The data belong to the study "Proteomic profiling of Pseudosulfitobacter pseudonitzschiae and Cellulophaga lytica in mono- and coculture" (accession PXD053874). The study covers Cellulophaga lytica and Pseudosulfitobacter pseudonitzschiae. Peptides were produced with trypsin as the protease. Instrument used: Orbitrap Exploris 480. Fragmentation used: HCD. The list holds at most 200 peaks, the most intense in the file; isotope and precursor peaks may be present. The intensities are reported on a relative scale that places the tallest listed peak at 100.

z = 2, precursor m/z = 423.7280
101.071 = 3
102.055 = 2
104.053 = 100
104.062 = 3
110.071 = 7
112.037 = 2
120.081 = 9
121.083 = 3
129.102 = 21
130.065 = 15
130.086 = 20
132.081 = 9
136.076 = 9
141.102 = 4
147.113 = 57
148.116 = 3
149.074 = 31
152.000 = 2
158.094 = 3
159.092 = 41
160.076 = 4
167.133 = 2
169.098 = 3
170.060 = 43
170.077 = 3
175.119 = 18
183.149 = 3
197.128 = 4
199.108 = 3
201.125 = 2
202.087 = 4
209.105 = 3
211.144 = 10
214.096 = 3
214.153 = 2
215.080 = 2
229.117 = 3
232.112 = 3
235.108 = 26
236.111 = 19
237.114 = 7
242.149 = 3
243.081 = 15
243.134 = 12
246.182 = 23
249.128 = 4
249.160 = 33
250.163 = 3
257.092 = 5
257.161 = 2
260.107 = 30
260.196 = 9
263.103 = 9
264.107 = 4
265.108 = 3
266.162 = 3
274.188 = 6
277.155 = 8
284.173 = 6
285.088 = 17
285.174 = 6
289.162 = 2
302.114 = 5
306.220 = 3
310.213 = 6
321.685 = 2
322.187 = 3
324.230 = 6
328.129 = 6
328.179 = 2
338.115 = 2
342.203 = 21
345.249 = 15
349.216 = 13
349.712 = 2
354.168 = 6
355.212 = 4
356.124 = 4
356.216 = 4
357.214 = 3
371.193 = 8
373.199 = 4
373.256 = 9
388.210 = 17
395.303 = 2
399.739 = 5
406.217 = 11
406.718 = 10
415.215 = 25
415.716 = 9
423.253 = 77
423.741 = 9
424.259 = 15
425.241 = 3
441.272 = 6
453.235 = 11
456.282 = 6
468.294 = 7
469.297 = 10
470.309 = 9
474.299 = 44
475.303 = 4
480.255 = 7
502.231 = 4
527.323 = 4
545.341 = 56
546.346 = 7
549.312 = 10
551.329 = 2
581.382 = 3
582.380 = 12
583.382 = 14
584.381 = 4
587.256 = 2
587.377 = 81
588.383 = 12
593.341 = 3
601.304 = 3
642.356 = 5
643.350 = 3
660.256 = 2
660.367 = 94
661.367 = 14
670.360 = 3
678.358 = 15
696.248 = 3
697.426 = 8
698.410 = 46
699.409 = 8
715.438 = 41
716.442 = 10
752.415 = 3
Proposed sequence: WDATVVR (confidence 99%)
Mods: none | Chemical formula: C38H59N11O11 | Monoisotopic mass: 845.4396 Da | Precursor error: +2.2 ppm | Intensity explained: 19% | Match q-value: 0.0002 | Species: Cellulophaga lytica | Order not shown by the fragments: A3-T4
Peak assignments: 158.094 y1-NH3, 159.092 imm. W, 175.119 y1, 257.161 y2-NH3, 274.188 y2, 302.114 b2, 321.685 y6-H2O^2, 373.256 y3, 415.215 prec-NH3^2, 415.716 prec-NH3^2+i, 545.341 y5, 546.346 y5+i, 642.356 y6-H2O, 660.367 y6, 661.367 y6+i